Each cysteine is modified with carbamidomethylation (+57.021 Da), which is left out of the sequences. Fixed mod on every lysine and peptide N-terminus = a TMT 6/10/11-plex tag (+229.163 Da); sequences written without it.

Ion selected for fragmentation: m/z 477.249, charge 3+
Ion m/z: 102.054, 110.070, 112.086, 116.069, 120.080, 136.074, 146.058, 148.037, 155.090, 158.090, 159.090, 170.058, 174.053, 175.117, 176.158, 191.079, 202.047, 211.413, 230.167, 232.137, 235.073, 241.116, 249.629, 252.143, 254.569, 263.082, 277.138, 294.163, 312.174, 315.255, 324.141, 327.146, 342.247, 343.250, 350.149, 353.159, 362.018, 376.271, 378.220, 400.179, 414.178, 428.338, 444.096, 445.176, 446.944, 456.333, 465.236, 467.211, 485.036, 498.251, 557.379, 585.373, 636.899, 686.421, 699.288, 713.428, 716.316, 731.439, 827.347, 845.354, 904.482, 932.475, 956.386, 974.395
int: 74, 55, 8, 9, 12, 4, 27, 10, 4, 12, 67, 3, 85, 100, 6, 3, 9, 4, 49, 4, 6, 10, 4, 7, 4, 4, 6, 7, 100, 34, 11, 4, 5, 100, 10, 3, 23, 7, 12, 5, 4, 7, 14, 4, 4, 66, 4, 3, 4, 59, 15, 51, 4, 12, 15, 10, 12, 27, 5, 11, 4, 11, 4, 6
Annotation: [(175.117, "y1"), (312.174, "y2"), (498.251, "y3"), (249.629, "y3++"), (716.316, "y4"), (845.354, "y5"), (974.395, "y6"), (343.250, "b1"), (456.333, "b2"), (585.373, "b3"), (932.475, "b5"), (158.090, "y1-NH3"), (294.163, "y2-H2O"), (241.116, "y3-NH3++"), (699.288, "y4-NH3"), (350.149, "y4-NH3++"), (827.347, "y5-H2O"), (414.178, "y5-H2O++"), (956.386, "y6-H2O"), (315.255, "a1"), (428.338, "a2"), (557.379, "a3"), (904.482, "a5"), (324.141, "internal WH"), (102.054, "immonium E"), (110.070, "immonium H"), (112.086, "immonium R-NH3"), (159.090, "immonium W"), (230.167, "intact tag")]
Top candidate: LLEEW[+31.9898]WHR (probable, 90%)
PTMs: dioxidation on W5
Formula: C64[13C]4H97N16[15N]O17
Calculated mass: 1428.7353 Da
Explained intensity: 72%
From protein: DZIP3-like HEPN domain-containing protein (NEMVEDRAFT_v1g248040, A7SY36)
Taxon: Nematostella vectensis
Measured neutral mass: 1428.725 Da

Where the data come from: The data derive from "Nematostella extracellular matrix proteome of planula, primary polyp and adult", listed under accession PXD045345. The sample comes from Nematostella vectensis. Conditions of this sample: material: decellularized mesoglea (extracellular matrix). Protease: trypsin. Instrument | Q Exactive.